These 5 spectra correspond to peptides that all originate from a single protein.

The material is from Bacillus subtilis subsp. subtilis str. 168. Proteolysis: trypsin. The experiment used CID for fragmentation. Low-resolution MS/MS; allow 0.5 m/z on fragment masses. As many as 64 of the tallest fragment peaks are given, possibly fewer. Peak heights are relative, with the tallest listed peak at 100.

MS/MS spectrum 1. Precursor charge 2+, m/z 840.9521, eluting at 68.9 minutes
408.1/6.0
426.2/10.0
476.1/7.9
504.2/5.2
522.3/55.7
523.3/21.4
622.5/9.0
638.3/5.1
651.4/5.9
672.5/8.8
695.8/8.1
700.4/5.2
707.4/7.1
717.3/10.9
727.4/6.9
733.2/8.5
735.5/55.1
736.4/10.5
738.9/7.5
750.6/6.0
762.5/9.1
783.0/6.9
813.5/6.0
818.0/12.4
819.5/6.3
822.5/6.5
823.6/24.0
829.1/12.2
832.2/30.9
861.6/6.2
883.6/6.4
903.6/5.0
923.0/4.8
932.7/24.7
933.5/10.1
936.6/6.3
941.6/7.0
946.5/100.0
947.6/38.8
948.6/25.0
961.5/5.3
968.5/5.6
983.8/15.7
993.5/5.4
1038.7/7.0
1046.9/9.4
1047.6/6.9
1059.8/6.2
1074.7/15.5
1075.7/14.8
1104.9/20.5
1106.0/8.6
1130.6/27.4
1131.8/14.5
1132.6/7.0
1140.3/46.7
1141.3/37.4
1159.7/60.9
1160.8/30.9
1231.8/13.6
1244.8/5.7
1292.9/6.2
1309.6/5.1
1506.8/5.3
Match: KTGYTAIPVLDPSYR (99%)
Peak annotations: 408.1 y3-NH3 | 522.3 y4 | 622.5 b6 | 672.5 b13²⁺ | 707.4 a7 | 717.3 b7-H2O or y13-H2O²⁺ | 735.5 b7 | 736.4 b7+i | 832.2 precursor-H2O²⁺ | 903.6 a9 | 946.5 y8 | 947.6 y8+i | 1130.6 y10 | 1131.8 y10+i | 1159.7 b11 | 1160.8 b11+i | 1231.8 y11 | 1506.8 b14

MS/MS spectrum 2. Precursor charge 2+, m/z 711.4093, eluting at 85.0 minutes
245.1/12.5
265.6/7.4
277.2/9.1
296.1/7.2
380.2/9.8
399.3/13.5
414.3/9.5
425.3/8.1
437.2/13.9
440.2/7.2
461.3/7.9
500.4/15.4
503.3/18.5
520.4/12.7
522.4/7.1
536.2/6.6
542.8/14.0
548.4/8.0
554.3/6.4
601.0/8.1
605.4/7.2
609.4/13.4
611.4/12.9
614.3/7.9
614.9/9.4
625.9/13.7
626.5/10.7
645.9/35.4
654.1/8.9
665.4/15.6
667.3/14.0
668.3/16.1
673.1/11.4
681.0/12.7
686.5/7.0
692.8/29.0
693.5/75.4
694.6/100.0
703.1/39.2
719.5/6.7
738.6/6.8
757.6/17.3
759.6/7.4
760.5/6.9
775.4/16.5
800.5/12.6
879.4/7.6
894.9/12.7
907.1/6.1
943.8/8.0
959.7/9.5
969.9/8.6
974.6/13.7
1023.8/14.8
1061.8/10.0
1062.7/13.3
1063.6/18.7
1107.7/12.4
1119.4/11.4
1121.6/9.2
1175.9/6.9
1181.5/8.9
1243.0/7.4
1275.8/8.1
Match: GNNLEHALLVLTK (99%)
Peak annotations: 399.3 b4 | 425.3 b8²⁺ | 500.4 a5 | 625.9 y11²⁺ | 665.4 b6 | 686.5 y6 | 719.5 b7-NH3 | 757.6 y7 | 1023.8 y9 | 1061.8 b10 | 1275.8 b12

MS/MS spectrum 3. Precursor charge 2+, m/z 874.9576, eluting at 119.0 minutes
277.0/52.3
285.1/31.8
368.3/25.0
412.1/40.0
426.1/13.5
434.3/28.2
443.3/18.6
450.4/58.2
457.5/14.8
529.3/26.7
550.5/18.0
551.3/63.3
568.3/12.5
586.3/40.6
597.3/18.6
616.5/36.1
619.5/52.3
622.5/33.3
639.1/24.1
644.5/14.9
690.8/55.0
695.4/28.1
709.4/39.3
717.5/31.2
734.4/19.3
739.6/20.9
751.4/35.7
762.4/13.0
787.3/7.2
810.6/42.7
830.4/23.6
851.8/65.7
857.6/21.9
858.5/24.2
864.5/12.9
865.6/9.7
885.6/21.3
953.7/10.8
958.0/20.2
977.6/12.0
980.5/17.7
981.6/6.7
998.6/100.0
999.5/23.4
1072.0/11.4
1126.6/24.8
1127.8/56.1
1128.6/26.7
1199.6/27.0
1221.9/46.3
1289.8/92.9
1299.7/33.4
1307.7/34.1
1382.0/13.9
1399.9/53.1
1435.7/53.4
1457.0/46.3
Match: ISLQSDQLLEATVGQF (99%)
Peak annotations: 450.4 y4 | 529.3 b5 | 551.3 y5 | 622.5 y6 | 644.5 b6 | 734.4 y7-NH3 | 751.4 y7 | 857.6 a8 | 864.5 y8 | 885.6 b8 | 977.6 y9 | 980.5 b9-H2O | 998.6 b9 | 999.5 b9+i | 1127.8 b10 | 1128.6 b10+i | 1299.7 b12 | 1307.7 y12 | 1435.7 y13

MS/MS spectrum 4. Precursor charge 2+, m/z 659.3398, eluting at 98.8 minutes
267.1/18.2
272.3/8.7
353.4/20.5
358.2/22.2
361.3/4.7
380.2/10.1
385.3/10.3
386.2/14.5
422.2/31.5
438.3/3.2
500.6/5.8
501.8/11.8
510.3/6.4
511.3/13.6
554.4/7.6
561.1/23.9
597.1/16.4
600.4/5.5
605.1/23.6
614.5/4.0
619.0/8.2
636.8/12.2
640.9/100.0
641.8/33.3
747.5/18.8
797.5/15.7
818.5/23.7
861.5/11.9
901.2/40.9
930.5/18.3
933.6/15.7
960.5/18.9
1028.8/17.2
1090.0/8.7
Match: VEEVM[Oxidation]LTDIPR (99%)
Peak annotations: 272.3 y2 | 358.2 b3 | 385.3 y3 | 422.2 y7-H2O²⁺ | 500.6 y4 | 818.5 b7 | 861.5 y7 | 933.6 b8 | 960.5 y8

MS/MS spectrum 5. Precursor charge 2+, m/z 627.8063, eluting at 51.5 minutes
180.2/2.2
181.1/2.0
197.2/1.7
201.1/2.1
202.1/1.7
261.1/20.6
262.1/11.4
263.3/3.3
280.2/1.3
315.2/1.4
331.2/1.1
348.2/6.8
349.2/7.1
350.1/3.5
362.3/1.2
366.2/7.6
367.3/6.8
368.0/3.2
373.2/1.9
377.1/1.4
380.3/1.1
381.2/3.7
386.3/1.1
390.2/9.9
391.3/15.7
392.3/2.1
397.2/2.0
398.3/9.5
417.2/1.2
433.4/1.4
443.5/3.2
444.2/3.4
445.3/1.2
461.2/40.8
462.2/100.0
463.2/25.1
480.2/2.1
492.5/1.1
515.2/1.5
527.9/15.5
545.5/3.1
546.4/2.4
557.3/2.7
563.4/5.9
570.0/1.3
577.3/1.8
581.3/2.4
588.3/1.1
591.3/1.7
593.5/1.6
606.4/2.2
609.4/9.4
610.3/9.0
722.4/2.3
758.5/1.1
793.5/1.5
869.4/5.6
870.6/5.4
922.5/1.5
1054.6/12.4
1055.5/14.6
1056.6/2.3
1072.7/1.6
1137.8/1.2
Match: TVGQFM[Oxidation]IEADK (99%)
Peak annotations: 201.1 b2 | 368.0 b4-H2O | 444.2 y4-H2O | 462.2 y4 | 463.2 y4+i | 527.9 y9²⁺ | 557.3 y5-H2O | 722.4 y6 | 869.4 y7 | 1054.6 y9

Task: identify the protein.
Cyclic di-AMP receptor B (darB, O31698).

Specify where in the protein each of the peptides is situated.
ISLQSDQLLEATVGQF (2-17), TVGQFMIEADK (13-23), GNNLEHALLVLTK (30-42), KTGYTAIPVLDPSYR (42-56), VEEVMLTDIPR (86-96).

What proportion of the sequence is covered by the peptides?
In residues: 60 of 147, or 41%.